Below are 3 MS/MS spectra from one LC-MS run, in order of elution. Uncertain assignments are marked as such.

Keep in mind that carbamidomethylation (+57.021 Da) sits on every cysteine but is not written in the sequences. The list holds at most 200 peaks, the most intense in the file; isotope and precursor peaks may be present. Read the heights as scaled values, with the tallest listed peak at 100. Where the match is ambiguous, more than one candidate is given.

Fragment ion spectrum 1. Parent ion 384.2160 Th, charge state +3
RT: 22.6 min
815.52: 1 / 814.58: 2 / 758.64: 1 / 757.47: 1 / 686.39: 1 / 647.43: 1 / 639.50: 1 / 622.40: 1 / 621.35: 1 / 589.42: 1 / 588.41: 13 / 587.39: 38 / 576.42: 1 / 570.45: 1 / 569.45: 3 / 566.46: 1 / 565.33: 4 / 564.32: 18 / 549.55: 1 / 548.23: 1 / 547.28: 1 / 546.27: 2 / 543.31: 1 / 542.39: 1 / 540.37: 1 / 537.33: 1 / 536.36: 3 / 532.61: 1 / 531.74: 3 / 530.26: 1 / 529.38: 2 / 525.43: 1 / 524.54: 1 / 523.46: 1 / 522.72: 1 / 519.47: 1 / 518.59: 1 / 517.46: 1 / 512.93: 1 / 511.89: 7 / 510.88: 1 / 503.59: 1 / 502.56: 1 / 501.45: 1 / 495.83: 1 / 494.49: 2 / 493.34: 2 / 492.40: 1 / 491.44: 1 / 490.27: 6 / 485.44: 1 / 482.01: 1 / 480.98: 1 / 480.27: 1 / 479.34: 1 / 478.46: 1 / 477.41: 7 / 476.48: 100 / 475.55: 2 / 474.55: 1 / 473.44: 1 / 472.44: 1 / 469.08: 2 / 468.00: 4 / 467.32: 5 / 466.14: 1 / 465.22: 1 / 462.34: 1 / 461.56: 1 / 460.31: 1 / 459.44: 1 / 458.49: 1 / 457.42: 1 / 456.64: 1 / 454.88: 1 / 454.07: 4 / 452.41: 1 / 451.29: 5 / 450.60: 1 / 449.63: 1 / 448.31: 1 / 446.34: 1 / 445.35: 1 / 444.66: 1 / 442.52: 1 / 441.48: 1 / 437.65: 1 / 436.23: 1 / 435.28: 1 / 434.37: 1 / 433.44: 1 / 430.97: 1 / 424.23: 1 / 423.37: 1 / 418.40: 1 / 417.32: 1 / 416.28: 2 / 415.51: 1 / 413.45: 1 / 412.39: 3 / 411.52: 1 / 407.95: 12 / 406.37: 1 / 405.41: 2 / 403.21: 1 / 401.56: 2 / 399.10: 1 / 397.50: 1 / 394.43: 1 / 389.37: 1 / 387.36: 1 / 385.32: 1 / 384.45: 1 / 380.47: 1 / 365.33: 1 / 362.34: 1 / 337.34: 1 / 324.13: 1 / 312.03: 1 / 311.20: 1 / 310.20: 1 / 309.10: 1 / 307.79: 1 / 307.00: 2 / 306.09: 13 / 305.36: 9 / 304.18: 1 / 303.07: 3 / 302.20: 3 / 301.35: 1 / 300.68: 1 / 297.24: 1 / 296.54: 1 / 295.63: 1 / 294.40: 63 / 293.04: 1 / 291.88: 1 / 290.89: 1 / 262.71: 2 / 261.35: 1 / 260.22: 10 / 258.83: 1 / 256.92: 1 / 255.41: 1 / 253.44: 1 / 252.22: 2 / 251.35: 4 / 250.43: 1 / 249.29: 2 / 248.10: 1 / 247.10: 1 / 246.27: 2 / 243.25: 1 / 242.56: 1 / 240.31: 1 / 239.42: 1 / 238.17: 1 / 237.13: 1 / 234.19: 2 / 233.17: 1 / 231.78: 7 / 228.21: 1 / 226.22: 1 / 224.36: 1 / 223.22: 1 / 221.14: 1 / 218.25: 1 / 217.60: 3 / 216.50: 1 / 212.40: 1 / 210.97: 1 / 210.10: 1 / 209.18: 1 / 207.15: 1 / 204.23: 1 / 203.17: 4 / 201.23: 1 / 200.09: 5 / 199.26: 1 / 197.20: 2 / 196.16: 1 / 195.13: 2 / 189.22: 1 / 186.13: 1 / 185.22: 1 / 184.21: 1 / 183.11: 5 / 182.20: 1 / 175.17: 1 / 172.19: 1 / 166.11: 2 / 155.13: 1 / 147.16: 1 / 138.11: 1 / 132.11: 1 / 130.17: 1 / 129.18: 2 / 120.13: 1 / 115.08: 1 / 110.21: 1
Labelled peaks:
y5: 564.32
y9^2+: 511.89
b4: 490.27
b5: 587.39
b5^2+: 294.40
b8^2+: 467.32
y1-H2O: 129.18
y2-H2O: 200.09
b8-H2O^3+: 306.09
b4 M+1: 491.44
y5 M+1: 565.33
b5 M+1: 588.41
Top hit: KYPTPKAM(ox)AK
Match confidence: very low
Measured neutral mass: 1149.626 Da

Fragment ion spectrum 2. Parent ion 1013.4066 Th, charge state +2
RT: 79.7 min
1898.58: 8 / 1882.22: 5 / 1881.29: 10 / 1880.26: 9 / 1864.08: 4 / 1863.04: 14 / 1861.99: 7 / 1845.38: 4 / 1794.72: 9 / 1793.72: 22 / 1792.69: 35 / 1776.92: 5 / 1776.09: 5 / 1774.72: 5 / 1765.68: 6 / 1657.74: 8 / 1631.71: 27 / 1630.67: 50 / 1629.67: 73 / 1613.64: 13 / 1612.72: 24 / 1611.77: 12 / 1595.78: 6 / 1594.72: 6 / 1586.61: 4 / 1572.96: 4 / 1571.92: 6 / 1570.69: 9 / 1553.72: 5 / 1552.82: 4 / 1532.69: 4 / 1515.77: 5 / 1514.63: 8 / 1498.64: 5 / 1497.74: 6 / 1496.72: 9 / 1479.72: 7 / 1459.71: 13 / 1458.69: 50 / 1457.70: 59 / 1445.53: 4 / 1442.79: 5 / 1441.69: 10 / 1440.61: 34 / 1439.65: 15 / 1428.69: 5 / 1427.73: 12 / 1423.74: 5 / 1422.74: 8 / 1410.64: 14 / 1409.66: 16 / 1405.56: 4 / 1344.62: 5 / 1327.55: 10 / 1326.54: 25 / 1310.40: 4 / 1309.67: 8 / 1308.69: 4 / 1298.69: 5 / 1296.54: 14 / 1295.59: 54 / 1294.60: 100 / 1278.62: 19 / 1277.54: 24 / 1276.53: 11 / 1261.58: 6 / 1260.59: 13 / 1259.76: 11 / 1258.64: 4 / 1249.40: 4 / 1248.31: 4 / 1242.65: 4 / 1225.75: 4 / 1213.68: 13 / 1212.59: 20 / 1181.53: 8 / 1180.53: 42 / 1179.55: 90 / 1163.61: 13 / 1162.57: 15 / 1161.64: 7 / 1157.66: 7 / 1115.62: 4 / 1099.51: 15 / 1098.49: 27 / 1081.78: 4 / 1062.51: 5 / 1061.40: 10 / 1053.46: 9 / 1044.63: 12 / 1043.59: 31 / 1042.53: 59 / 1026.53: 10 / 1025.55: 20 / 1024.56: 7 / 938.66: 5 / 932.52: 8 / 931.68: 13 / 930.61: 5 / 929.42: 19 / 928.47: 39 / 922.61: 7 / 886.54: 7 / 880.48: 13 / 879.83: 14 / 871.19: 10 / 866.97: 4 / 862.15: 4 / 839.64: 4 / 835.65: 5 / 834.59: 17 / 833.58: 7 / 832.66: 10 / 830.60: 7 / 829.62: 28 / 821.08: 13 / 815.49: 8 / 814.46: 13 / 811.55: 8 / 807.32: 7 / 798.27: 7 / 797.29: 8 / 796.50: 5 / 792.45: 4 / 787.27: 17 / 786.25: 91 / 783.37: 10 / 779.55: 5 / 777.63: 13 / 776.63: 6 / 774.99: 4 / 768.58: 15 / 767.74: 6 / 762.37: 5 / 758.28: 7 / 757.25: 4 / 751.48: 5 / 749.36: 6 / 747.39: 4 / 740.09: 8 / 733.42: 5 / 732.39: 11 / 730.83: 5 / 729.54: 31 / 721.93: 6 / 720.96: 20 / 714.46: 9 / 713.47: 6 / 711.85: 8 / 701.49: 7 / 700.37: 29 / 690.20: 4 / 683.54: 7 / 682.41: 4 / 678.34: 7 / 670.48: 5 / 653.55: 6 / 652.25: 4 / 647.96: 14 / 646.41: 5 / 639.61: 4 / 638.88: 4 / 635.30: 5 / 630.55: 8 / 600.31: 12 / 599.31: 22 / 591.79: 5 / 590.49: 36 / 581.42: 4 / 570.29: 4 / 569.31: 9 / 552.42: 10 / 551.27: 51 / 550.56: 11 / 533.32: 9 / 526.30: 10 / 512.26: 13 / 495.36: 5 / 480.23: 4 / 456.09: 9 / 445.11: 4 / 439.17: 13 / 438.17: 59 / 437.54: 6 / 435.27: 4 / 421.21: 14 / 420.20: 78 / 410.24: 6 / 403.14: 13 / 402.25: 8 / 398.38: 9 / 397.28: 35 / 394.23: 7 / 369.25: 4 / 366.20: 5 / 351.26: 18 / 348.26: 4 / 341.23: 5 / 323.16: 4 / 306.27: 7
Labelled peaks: none made
Top hit: no reliable match
Measured neutral mass: 2024.799 Da

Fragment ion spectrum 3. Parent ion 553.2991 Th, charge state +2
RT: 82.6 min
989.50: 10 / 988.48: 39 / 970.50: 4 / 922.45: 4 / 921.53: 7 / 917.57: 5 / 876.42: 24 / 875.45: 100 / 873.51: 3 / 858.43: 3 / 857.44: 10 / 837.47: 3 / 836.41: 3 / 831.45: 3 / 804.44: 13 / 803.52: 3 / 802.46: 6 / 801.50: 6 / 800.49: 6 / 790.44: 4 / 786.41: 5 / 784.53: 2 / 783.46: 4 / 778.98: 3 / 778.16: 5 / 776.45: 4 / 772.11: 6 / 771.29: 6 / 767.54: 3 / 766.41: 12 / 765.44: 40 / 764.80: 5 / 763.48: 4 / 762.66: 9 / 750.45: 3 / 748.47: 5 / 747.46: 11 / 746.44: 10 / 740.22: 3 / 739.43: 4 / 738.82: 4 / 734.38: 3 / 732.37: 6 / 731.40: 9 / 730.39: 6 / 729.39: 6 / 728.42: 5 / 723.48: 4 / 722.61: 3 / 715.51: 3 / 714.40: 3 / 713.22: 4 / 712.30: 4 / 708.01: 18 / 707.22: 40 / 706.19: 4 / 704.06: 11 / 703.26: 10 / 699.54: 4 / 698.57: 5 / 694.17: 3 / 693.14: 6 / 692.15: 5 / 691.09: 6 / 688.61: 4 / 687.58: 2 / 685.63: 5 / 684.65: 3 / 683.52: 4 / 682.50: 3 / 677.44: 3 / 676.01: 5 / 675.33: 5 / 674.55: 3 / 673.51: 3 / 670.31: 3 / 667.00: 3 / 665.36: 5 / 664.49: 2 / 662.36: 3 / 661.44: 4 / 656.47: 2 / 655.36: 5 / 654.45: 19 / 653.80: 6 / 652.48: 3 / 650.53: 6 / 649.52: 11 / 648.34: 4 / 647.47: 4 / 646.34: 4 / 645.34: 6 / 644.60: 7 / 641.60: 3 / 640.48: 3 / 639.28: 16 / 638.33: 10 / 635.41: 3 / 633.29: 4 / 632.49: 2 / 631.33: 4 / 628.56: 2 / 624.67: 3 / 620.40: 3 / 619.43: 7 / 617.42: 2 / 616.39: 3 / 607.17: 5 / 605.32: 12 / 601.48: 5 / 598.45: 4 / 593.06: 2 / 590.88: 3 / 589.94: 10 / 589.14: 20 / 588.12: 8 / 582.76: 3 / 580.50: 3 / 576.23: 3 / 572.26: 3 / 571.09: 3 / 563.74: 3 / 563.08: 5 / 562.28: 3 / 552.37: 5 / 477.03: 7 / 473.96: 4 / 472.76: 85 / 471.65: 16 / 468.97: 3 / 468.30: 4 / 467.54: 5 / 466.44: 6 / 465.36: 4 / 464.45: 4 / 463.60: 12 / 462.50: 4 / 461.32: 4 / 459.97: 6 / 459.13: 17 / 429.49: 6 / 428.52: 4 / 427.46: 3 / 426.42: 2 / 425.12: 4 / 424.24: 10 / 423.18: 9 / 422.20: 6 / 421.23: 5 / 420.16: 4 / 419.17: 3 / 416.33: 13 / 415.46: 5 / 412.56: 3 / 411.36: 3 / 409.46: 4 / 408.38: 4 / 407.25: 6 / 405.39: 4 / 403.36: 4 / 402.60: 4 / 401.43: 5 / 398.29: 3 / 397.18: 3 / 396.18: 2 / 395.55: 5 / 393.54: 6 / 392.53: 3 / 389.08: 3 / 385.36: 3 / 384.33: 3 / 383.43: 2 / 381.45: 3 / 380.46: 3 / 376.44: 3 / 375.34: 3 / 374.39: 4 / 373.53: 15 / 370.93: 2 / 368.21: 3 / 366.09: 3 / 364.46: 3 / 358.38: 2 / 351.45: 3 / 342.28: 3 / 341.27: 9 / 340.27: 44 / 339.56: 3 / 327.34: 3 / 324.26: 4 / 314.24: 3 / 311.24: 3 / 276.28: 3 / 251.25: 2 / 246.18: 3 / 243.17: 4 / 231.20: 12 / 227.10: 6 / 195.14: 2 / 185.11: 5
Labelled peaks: none made
Top hit: unknown
Measured neutral mass: 1104.584 Da

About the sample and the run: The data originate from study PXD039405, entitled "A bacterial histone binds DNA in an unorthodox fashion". The sample: organism: Bdellovibrio bacteriovorus; material: cells; extract: sucrose gradient top fraction (soluble cytosolic proteins); method: LTQ Orbitrap Velos, CID, 120 min stepped gradient. The proteins had been digested by trypsin. Fragmented by CID. Fragment m/z values are accurate only to about 0.5.